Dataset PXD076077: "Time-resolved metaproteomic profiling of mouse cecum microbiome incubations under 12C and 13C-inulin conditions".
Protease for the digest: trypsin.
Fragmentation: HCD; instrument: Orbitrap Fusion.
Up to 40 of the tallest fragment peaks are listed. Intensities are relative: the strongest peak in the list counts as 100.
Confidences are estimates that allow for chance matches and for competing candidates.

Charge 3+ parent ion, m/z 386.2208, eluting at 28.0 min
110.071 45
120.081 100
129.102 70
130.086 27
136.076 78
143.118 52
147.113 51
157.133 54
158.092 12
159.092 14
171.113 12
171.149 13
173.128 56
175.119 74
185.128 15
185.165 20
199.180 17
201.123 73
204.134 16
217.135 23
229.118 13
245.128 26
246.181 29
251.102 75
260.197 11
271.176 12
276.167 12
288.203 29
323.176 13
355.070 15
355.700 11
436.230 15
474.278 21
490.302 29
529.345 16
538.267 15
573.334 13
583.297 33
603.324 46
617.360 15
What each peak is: 147.113 is y1 +K, 573.334 is y5, 355.700 is y6^2+ +H, 129.102 is y1-H2O, 130.086 is y1-NH3, 110.071 is imm. H, 120.081 is imm. F
Interpretation: VSIFHALNQK - probable, 90%
Theoretical neutral mass: 1155.6400 Da; Share of listed intensity explained: 25%; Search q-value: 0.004; Observed mass: 1155.641 Da; Stretches of unproven order: V1-F4, A6-Q9